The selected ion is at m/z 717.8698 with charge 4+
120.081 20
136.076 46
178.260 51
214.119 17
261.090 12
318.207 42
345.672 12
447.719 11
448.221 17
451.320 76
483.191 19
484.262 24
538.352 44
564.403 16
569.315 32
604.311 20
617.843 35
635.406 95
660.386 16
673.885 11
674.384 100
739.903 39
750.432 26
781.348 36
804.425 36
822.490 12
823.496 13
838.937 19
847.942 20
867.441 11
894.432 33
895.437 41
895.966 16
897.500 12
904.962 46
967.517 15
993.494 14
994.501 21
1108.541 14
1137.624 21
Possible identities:
1) [+304.2071]-YREVN[+0.9840]GLPIMESNYFDPSK[+304.2071] (fairly high)
Modifications: a TMTpro tag on the N-terminus, deamidation on N5 and a TMTpro tag on K19
Molecular formula: C117[13C]14H200N26[15N]4O39S
Precursor mass error: -5.6 ppm
From protein: NADH dehydrogenase [ubiquinone] 1 beta subcomplex subunit 11, mitochondrial (Ndufb11, O09111)
Position in protein: 126-144
Species: Mus musculus
Precursor neutral mass: 2867.450 Da
Marked peaks: immonium F = 120.081; immonium Y = 136.076; ME internal = 261.090; y3++ = 318.207; y1 = 451.320; b5++ = 484.262; y2 = 538.352; b7++ = 569.315; b8++ = 617.843; y3 = 635.406; b9++ = 674.384; b10++ = 739.903; y4 = 750.432; b11++ = 804.425; b12-H2O++ = 838.937; b12++ = 847.942; b13-H2O++ = 895.966; y5 = 897.500; b13++ = 904.962; b5 = 967.517; b16-H2O++ = 1108.541; b7 = 1137.624

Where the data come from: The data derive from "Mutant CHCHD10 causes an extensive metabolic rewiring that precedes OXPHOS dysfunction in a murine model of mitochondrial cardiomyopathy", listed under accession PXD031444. Organism of origin: Mus musculus. Recorded for this sample: material: heart. The protease here was trypsin. The instrument in this experiment was Orbitrap Fusion Lumos; ions were fragmented by HCD.